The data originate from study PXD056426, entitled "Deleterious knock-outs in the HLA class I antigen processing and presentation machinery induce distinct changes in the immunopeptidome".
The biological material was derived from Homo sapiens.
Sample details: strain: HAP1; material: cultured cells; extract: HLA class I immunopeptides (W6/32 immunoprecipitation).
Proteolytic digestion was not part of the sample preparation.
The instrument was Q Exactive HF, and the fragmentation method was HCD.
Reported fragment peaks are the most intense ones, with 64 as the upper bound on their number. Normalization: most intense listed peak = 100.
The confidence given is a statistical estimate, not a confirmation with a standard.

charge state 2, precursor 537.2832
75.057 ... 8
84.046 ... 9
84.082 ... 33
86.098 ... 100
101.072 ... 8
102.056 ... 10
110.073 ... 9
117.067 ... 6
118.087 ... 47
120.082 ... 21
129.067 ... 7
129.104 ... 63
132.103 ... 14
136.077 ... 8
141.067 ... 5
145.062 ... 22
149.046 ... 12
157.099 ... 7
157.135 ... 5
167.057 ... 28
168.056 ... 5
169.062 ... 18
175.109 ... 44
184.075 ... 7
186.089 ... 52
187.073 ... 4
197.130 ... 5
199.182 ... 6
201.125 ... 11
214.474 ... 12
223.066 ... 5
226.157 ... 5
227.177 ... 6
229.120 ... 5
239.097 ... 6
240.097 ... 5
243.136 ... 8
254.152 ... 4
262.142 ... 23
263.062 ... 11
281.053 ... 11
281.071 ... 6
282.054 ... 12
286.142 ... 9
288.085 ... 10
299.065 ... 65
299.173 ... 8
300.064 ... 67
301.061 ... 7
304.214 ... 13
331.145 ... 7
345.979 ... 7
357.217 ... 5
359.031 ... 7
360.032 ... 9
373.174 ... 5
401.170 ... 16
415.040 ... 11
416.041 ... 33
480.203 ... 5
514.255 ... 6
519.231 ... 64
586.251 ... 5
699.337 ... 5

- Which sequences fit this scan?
  1) GQIDGDLLSGV 99%

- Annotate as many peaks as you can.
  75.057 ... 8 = n/a
84.046 ... 9 = imm Q-NH3
84.082 ... 33 = n/a
86.098 ... 100 = imm L/I
101.072 ... 8 = imm Q
102.056 ... 10 = n/a
110.073 ... 9 = n/a
117.067 ... 6 = n/a
118.087 ... 47 = y1+
120.082 ... 21 = n/a
129.067 ... 7 = n/a
129.104 ... 63 = n/a
132.103 ... 14 = n/a
136.077 ... 8 = n/a
141.067 ... 5 = n/a
145.062 ... 22 = n/a
149.046 ... 12 = n/a
157.099 ... 7 = y2-H2O+
157.135 ... 5 = n/a
167.057 ... 28 = n/a
168.056 ... 5 = n/a
169.062 ... 18 = b2-NH3+
175.109 ... 44 = y2+
184.075 ... 7 = n/a
186.089 ... 52 = b2+
187.073 ... 4 = n/a
197.130 ... 5 = n/a
199.182 ... 6 = n/a
201.125 ... 11 = n/a
214.474 ... 12 = n/a
223.066 ... 5 = n/a
226.157 ... 5 = n/a
227.177 ... 6 = n/a
229.120 ... 5 = n/a
239.097 ... 6 = n/a
240.097 ... 5 = n/a
243.136 ... 8 = n/a
254.152 ... 4 = n/a
262.142 ... 23 = y3+
263.062 ... 11 = n/a
281.053 ... 11 = n/a
281.071 ... 6 = n/a
282.054 ... 12 = n/a
286.142 ... 9 = internal IDG
288.085 ... 10 = internal DGD
299.065 ... 65 = n/a
299.173 ... 8 = b3+
300.064 ... 67 = n/a
301.061 ... 7 = n/a
304.214 ... 13 = n/a
331.145 ... 7 = n/a
345.979 ... 7 = n/a
357.217 ... 5 = y4-H2O+
359.031 ... 7 = n/a
360.032 ... 9 = n/a
373.174 ... 5 = n/a
401.170 ... 16 = internal IDGD
415.040 ... 11 = n/a
416.041 ... 33 = n/a
480.203 ... 5 = n/a
514.255 ... 6 = n/a
519.231 ... 64 = n/a
586.251 ... 5 = b6+
699.337 ... 5 = b7+